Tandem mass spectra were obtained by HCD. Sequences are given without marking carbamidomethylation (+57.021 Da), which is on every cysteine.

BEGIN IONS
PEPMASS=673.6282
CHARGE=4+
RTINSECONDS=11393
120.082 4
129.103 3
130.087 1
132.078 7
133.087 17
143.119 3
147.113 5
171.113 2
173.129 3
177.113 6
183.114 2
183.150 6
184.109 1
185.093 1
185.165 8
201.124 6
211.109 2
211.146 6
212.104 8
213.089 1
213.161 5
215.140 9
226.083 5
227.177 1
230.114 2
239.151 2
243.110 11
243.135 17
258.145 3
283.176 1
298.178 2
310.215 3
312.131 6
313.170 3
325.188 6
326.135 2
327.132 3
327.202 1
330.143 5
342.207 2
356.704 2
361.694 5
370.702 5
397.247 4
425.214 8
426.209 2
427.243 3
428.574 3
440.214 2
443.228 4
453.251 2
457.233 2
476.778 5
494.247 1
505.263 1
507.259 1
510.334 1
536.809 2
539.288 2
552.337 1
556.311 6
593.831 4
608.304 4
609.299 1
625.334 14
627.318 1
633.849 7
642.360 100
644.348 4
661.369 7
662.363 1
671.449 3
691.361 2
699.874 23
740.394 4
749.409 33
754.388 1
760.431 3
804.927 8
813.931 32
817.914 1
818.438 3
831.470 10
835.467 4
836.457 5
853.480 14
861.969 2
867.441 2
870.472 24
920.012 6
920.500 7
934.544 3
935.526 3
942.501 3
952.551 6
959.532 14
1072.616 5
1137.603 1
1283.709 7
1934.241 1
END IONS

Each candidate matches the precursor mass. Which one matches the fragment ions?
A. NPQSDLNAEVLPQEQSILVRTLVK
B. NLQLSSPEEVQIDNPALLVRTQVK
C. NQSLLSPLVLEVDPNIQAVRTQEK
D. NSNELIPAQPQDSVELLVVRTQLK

C (NQSLLSPLVLEVDPNIQAVRTQEK). In terms of matched b and y ions, the counts are 2 for A, 3 for B, 24 for C and 1 for D.

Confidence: firm
Marked peaks:
y_1: 147.113
y_4: 505.263
y_5: 661.369
y_6: 760.431
y_7: 831.470
y_8: 959.532
y_9: 1072.616
y_9^2+: 536.809
y_10^2+: 593.831
y_11: 1283.709
y_11^2+: 642.360
y_11^3+: 428.574
y_12^2+: 699.874
y_13^2+: 749.409
y_14^2+: 813.931
y_15^2+: 870.472
y_16^2+: 920.012
b_2: 243.110
b_3: 330.143
b_4: 443.228
b_5: 556.311
b_7: 740.394
b_8: 853.480
b_9: 952.551
y_1-H2O: 129.103
y_1-NH3: 130.087
y_2-H2O: 258.145
y_8-NH3: 942.501
y_11-NH3^2+: 633.849
y_12-NH3^2+: 691.361
y_14-H2O^2+: 804.927
y_15-NH3^2+: 861.969
b_2-NH3: 226.083
b_3-H2O: 312.131
b_4-H2O: 425.214
b_5-NH3: 539.288
b_6-H2O: 625.334
b_8-H2O: 835.467
b_8-NH3: 836.457
b_9-H2O: 934.544
b_9-NH3: 935.526
internal AV-CO: 143.119
internal AV: 171.113
internal SL-CO: 173.129
internal SL-H2O: 183.114
internal PL-CO: 183.150
internal PN-CO: 184.109
internal SP: 185.093
internal LV-CO: 185.165
internal SL: 201.124
internal PL: 211.146
internal PN: 212.104
internal DP: 213.089
internal LV: 213.161
internal LE-CO: 215.140
internal LL: 227.177
internal TQ: 230.114
internal LE: 243.135
internal LSP: 298.178
internal PLV: 310.215
internal PNI: 325.188
internal DPN: 327.132
internal SPLV: 397.247
internal DPNI: 440.214
internal PNIQ: 453.251
internal LEVD: 457.233